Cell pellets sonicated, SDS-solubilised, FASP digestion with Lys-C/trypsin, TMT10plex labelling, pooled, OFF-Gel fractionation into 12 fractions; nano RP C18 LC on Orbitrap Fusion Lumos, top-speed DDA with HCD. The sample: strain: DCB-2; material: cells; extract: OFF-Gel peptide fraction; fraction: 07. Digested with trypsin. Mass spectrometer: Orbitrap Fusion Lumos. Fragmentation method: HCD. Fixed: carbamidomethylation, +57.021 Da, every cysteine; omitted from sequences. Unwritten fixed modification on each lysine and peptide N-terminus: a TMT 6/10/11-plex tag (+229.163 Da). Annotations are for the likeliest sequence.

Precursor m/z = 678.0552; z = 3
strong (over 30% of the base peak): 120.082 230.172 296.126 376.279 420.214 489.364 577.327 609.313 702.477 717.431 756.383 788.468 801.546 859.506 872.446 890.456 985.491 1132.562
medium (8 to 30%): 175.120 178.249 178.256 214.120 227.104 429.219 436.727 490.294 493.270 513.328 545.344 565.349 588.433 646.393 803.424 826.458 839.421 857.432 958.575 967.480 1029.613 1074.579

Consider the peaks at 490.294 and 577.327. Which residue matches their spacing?
The residue mass of serine (S) is 87.032, which matches the gap of 87.033.

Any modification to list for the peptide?
Yes. To report: oxidation on M1 and deamidation on Q5.

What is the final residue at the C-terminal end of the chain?
R, arginine.

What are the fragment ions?
175.120 -> y1 +R, 545.344 -> y5, 646.393 -> y6 +T, 717.431 -> y7 +A, 788.468 -> y8 +A, 859.506 -> y9 +A, 958.575 -> y10 +V, 1029.613 -> y11 +A, 490.294 -> b2 +M[Oxidation]I, 577.327 -> b3 +S, 803.424 -> b5 +PQ[Deamidated], 890.456 -> b6 +S, 1074.579 -> b8 +IA, 513.328 -> b3-CH4SO, 826.458 -> b6-CH4SO, 872.446 -> b6-H2O, 214.120 -> internal-AAA, 230.172 -> intact tag

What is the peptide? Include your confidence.
M[Oxidation]ISPQ[Deamidated]SIAVAAATTLVGR
Assignment confidence: 98%

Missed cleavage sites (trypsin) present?
There are none.

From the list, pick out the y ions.
y1, y5, y6, y7, y8, y9, y10 and y11.